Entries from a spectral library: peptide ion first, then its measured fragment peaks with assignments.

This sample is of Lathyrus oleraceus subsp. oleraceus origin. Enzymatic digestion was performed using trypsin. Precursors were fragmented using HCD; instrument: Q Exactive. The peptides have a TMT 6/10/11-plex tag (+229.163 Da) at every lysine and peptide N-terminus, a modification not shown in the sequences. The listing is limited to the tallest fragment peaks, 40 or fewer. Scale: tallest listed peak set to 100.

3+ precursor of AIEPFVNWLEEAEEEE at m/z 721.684
* [120.081,11] = immonium F
* [132.081,7]
* [148.060,44] = y1
* [159.092,100] = immonium W
* [179.805,7]
* [183.077,7] = int. EA-H2O
* [195.076,10]
* [201.087,11] = int. EA
* [213.086,9]
* [230.169,17] = intact tag
* [241.082,53]
* [243.135,8] = int. IE
* [259.092,49] = y2-H2O
* [262.810,7]
* [263.482,8]
* [273.135,14]
* [301.206,20] = b1
* [320.695,9]
* [327.266,8]
* [343.878,8]
* [352.116,14]
* [358.121,10]
* [382.775,10]
* [386.106,8]
* [386.297,10] = a2
* [414.290,38] = b2
* [528.867,12]
* [543.333,93] = b3
* [583.316,11]
* [640.387,32] = b4
* [700.114,9]
* [759.459,31] = a5
* [787.454,75] = b5
* [857.084,11]
* [858.532,15] = a6
* [886.525,27] = b6
* [1000.566,48] = b7
* [1439.965,11]
* [1666.375,13]
* [1958.876,12]
How sure: 99%